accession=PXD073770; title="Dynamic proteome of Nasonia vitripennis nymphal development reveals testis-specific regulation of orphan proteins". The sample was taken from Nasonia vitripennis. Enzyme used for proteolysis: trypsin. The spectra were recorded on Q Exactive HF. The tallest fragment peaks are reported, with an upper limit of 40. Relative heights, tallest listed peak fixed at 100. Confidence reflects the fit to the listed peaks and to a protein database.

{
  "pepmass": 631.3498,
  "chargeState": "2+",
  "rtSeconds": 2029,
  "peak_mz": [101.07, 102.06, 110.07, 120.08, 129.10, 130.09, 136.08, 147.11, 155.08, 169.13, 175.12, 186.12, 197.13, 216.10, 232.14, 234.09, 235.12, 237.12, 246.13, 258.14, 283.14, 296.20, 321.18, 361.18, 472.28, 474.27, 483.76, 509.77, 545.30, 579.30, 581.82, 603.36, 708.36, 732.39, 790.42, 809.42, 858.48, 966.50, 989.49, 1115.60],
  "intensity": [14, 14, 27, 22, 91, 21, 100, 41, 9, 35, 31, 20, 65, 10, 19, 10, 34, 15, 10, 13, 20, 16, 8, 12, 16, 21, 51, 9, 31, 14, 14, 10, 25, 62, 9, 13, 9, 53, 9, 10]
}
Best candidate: VPVPHPYPVEK
P(correct): 0.99
Modified residues: none
Theoretical neutral mass: 1260.6867 Da
Explained intensity: 64%
Bonds covered: 5 of 10
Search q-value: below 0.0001
From protein: Uncharacterized protein (100120344, A0A7M6UMG7)
Position in protein: 285-295
Precursor neutral mass: 1260.685 Da
Identified fragments: 136.08 = immonium Y, 129.10 = y1-H2O, 197.13 = b2, 732.39 = y6, 966.50 = y8, 483.76 = y8²⁺, 147.11 = y1, 169.13 = a2, 235.12 = internal PH, 110.07 = immonium H, 130.09 = y1-NH3, 296.20 = b3, 472.28 = y4, 102.06 = immonium E, 258.14 = y2-H2O, 790.42 = b7